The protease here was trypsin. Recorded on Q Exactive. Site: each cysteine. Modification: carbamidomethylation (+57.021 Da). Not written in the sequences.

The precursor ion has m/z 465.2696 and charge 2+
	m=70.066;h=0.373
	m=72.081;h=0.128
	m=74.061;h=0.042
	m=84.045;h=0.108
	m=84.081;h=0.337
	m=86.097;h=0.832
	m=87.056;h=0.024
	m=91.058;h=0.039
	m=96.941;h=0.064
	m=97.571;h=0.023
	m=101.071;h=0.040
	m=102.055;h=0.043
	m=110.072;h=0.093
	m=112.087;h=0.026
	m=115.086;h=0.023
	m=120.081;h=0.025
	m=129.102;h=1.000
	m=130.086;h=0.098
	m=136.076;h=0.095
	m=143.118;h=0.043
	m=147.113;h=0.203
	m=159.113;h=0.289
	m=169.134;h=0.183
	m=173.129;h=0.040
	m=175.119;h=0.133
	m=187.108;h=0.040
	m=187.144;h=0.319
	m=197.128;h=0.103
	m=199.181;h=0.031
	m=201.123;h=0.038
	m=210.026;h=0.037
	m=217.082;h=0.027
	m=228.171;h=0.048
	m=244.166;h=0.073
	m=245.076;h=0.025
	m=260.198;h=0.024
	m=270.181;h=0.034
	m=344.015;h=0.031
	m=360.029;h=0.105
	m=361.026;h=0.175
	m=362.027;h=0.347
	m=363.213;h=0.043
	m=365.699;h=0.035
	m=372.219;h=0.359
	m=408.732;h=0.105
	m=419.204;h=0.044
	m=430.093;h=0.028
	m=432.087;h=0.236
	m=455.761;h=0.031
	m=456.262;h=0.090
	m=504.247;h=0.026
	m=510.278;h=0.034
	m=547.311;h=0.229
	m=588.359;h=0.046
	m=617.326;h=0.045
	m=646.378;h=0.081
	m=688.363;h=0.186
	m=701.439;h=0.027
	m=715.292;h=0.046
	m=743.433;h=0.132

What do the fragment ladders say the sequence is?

Precursor m/z = 465.2696, charge = 2+, neutral mass = 928.525 Da.

y ions, from the C-terminus, starting at water plus a proton (19.018):
y1 147.113: +128.095 = K
y2 244.166: +97.053 = P
y ion 547.311: +303.145 = possibly M(+15.99) + R (order not shown)
y ion 646.378: +99.067 = V
y ion 743.433: +97.055 = P
Intact peptide (MH+) less the final y ion: 186.10 = possibly W, or S + V (order not shown)

So far the sequence reads [186.10 Da]PV[303.145 Da]PK, with masses in place of the unread parts.

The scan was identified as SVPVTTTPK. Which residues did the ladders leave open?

The gap of 186.10 is SV, calculated 186.100.
The gap of 303.145 is TTT, calculated 303.143.
Whole peptide: calculated 928.523 Da, measured 928.525.

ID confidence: near certain
Labelled peaks: y1-H2O+ 129.102, P immonium 70.066, y7++ 372.219, K-NH3 immonium 84.081, a2+ 159.113, y5+ 547.311, y1+ 147.113, y7+ 743.433, V immonium 72.081, y1-NH3+ 130.086, parent-H2O++ 456.262, y6+ 646.378, y2+ 244.166, y7-H2O++ 363.213, T immonium 74.061, b2+ 187.108